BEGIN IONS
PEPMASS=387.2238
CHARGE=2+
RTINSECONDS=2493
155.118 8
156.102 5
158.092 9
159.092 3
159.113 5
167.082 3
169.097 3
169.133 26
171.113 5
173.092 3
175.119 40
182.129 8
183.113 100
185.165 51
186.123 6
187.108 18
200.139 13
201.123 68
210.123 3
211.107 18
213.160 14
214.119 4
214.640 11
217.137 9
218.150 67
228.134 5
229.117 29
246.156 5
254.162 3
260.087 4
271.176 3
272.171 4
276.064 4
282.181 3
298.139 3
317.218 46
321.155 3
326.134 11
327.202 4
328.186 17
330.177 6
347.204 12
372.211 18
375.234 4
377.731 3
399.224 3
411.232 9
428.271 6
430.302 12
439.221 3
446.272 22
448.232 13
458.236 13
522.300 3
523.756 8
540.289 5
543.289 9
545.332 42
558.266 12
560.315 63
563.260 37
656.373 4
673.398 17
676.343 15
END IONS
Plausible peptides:
1. EVDIVAK, probability 99%
Modified residues: none
Molecular formula: C34H60N8O12
Theoretical neutral mass: 772.4331 Da
Mass error: -0.0 ppm
Explained intensity: 33%
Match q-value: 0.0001
From protein: NAD(P) transhydrogenase subunit alpha (pntA, Q5LPM8)
Location: 67-73
Organism: Ruegeria pomeroyi
Neutral mass: 772.433 Da
Stretches of unproven order: E1-V2, A6-K7
Fragment assignments: y2-H2O+ at 200.139, a2+ at 201.123, b2-H2O+ at 211.107, y2+ at 218.150, b2+ at 229.117, y3+ at 317.218, b3-H2O+ at 326.134, internal VDI at 328.186, internal DIVA at 399.224, y4+ at 430.302, b4-H2O+ at 439.221, y5+ at 545.332
Probably co-isolated: VLNVTAR [z=2] - y1+ at 175.119, b2+ at 213.160, y2+ at 246.156, b3+ at 327.202, y3+ at 347.204, y4+ at 446.272, y5+ at 560.315, y6+ at 673.398

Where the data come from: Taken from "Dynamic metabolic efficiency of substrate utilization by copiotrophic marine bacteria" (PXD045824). Organisms in this study: Alteromonas macleodii and Ruegeria pomeroyi DSS-3. The sample: strain: DSS-3; material: cells; medium: glucose + acetate. Cleaved with trypsin. What were the spectra measured on? Orbitrap Fusion.